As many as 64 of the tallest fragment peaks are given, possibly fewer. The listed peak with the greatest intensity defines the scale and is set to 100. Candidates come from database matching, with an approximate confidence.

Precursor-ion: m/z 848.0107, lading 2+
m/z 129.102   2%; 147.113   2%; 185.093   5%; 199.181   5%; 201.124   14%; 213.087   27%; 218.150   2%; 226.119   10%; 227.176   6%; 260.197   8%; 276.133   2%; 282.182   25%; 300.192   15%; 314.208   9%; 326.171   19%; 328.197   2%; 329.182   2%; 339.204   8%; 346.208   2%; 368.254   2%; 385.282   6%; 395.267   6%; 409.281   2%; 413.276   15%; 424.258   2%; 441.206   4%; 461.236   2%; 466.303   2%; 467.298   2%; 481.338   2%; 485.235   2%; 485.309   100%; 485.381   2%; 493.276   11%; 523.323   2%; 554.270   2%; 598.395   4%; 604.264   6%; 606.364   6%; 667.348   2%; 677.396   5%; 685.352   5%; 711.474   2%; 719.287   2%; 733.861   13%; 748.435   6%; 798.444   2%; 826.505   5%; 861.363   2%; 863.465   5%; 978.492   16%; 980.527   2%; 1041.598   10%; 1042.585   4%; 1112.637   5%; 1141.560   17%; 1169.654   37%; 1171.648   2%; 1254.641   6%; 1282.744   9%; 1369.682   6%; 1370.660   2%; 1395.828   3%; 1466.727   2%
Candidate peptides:
- VSILIGASQDLIPQLK - 0.99
Monoisotopic mass: 1693.9978 Da | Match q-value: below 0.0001 | Taxon: Mus musculus | Observed mass: 1694.007 Da
Ions assigned: {"y4": 485.309, "y11": 1169.654, "b3-H2O": 282.182, "b3": 300.192, "b4": 413.276, "internal-SI": 201.124, "y9": 1041.598, "internal-PQ": 226.119, "y12": 1282.744, "internal-SIL": 314.208, "internal-IPQ": 339.204, "y2": 260.197, "a4": 385.282, "internal-IL": 227.176, "b4-H2O": 395.267, "y10": 1112.637, "y7": 826.505, "internal-IL-CO": 199.181, "y5": 598.395, "y13": 1395.828, "y1": 147.113, "y6": 711.474, "y1-H2O": 129.102, "internal-IGAS": 329.182, "y4-H2O": 467.298}
Probably co-isolated: DIPDLYDDAAIFQAK, 2+, precursor 847.92. Ions: y2 218.150, b3 326.171, y3 346.208, y4 493.276, y5 606.364, y6 677.396, y7 748.435, y8 863.465, y9 978.492, y10 1141.560, y11 1254.641, y13 1466.727

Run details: Sample organism: Mus musculus. Recorded for this sample: strain: RENCA; tumor type: renal cancer; extract: membrane-enriched fraction. The protease used was trypsin. Instrument: Q Exactive; fragmentation: HCD.